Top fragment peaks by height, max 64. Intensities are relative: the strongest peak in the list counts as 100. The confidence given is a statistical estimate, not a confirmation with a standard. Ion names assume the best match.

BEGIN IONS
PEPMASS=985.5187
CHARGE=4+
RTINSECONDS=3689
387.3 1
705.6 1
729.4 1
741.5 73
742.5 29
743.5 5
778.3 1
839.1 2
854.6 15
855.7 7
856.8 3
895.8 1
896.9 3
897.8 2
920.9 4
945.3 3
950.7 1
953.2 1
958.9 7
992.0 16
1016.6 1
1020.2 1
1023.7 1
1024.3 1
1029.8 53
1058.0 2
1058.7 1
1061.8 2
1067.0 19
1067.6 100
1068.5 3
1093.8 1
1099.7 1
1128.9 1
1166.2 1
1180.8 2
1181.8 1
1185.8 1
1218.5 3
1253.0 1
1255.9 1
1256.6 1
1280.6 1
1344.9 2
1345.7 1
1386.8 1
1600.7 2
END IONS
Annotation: 741.5 y6, 854.6 y7, 945.3 b14++, 896.9 b22+++, 920.9 b23+++, 958.9 b24+++, 742.5 y6 isotope, 855.7 y7 isotope
Suggested sequence: (itraq8)-M(ox)VFHPEREGGSEIVAATAQEVEANVLIPQEVLR (0.90)
Mods: an iTRAQ 8-plex tag on the N-terminus and oxidation on M1
Theoretical neutral mass: 3938.0515 Da
Mass error: -1.5 ppm
Share of listed intensity explained: 37%
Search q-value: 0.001
Protein match: Paternally-expressed gene 3 protein (Peg3, A0A8I5Y6D0)
Residues whose order the peaks leave open: M1-V14, A15-E22, V25-L26, P28-R33

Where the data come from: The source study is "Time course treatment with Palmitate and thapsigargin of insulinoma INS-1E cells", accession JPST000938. Species: Rattus rattus. The sample: material: INS-1E insulinoma cells; strain: INS-1E. Digestion of the proteins employed trypsin. The peptide ions were fragmented by CID; the mass spectrometer was LTQ Orbitrap Velos. The fragment scans are low resolution (about ±0.5 m/z).